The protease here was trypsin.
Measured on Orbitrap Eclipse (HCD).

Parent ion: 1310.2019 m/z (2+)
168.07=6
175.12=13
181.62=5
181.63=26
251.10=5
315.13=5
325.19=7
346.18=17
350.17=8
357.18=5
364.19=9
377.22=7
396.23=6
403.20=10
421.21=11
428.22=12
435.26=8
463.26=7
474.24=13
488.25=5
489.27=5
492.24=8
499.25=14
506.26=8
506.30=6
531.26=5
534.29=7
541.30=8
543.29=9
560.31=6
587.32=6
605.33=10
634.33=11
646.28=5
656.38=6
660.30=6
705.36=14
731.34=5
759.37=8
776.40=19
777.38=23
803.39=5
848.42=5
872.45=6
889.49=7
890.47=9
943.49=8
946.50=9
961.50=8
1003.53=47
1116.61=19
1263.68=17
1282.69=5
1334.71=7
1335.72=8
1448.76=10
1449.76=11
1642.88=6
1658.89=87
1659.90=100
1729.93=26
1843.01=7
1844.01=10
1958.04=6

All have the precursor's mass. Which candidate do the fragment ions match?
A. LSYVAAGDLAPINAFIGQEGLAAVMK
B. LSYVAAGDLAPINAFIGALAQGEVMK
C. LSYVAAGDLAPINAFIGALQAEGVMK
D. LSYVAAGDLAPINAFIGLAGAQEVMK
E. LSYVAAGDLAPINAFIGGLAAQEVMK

Option E. The b and y ions that match come to 18 for A, 19 for B, 19 for C, 21 for D and 23 for E.

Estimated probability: 0.99
Marked peaks: internal SY 251.10, internal AAGD 315.13, internal PIN 325.19, b3-H2O 346.18, internal SYV 350.17, internal QEV 357.18, b3 364.19, y3 377.22, internal APIN 396.23, internal SYVA 421.21, internal AQEV 428.22, a4 435.26, b4 463.26, y4-H2O 488.25, y4 506.26, a5 506.30, b5 534.29, internal PINAF 543.29, b6-H2O 587.32, b6 605.33, y5 634.33, internal PINAFI 656.38, y6 705.36, b8-H2O 759.37, y7 776.40, b8 777.38, b9-H2O 872.45, y8 889.49, b9 890.47, b10-H2O 943.49, y9 946.50, b10 961.50, y10 1003.53, y11 1116.61, y12 1263.68, y13 1334.71, y13+i 1335.72, y14 1448.76, y14+i 1449.76, y16 1658.89, y16+i 1659.90, y17 1729.93, y18 1843.01, y18+i 1844.01, y19 1958.04